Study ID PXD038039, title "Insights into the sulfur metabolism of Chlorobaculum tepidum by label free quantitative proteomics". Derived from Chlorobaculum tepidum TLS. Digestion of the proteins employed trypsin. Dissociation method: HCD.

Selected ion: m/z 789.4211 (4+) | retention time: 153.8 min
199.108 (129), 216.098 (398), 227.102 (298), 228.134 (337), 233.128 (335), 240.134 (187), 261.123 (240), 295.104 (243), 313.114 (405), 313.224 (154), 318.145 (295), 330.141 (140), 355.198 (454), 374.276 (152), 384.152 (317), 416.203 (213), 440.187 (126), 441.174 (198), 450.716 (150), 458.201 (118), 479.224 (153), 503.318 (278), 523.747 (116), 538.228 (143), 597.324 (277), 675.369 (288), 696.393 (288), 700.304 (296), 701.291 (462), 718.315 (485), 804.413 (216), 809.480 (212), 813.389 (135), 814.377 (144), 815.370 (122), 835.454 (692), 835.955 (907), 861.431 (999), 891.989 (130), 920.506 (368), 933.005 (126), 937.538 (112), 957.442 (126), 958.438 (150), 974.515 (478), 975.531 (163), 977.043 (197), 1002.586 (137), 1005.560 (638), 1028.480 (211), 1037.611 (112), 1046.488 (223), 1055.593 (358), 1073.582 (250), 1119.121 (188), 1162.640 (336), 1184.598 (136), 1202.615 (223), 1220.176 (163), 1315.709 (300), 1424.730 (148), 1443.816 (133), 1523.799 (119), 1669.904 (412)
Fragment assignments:
199.108	int PE-CO
216.098	b2+
227.102	int PE
228.134	int GAV
233.128	int PY-CO
261.123	int PY
313.114	b3-NH3+
318.145	int GPY
330.141	b3+
355.198	int PEK
374.276	y3+
384.152	b4-NH3+
440.187	b5-H2O+
441.174	b5-NH3+
458.201	b5+
503.318	y4+
538.228	b6-NH3+
597.324	int PEKLE
675.369	y6+
696.393	int PEKLEV
700.304	b7-H2O+
701.291	b7-NH3+
718.315	b7+
804.413	y7+
813.389	b8-H2O+
814.377	b8-NH3+
835.454	y15++
835.955	y15++ isotope
861.431	y8+
891.989	y16++
920.506	y17++
957.442	b10-H2O+
958.438	b10-H2O+ isotope
974.515	y9+
1005.560	y19++
1028.480	b11-H2O+
1046.488	b11+
1073.582	y10+
1119.121	y22++
1162.640	y23++
1202.615	y11+
1315.709	y12+
1443.816	y13+
1669.904	y15+
Call: QSNAGPYISGAVGLGLPEKLEVLGEGDEKVK
Confidence in the match: 99%
Other contenders: none found
Modified residues: none
Molecular formula: C139H228N36O47
Theoretical neutral mass: 3153.6558 Da
Precursor error: -0.1 ppm
Share of listed intensity explained: 80%
Cleavages seen: 21 of 30
Measured neutral mass: 3153.655 Da